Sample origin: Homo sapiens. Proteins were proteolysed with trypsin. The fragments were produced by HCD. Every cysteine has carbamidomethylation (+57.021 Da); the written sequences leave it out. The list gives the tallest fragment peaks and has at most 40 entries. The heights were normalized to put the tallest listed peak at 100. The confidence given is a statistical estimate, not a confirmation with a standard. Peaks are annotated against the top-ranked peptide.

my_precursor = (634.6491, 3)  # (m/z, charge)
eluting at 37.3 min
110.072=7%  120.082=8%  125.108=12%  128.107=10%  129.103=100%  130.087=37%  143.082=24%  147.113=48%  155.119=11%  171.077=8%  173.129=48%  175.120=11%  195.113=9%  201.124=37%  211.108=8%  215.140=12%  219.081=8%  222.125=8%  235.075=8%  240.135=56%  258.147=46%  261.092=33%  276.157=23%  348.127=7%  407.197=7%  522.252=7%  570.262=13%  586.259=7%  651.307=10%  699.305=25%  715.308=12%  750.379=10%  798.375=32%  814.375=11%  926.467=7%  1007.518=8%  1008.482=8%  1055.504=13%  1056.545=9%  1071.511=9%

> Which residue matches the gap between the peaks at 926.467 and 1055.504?
Taking the difference yields 129.037, in agreement with glutamate (E), residue mass 129.043.

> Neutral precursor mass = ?
1900.925 Da, i.e. (m/z − 1.00728) × 3.

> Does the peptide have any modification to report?
Yes. On the peptide: oxidation on M3.

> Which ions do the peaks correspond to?
m/z 129.103: y1-H2O
m/z 130.087: y1-NH3
m/z 147.113: y1
m/z 173.129: a2
m/z 201.124: b2
m/z 235.075: int SM[Oxidation]
m/z 258.147: y2-H2O
m/z 261.092: int ME
m/z 276.157: y2
m/z 407.197: y3
m/z 570.262: y4
m/z 699.305: y5
m/z 798.375: y6
m/z 926.467: y7
m/z 1055.504: y8

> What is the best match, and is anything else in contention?
LSM[Oxidation]EIEKEKVEYMEK
Certainty: confident, 99%
Other contenders: nothing close

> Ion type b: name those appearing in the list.
b2.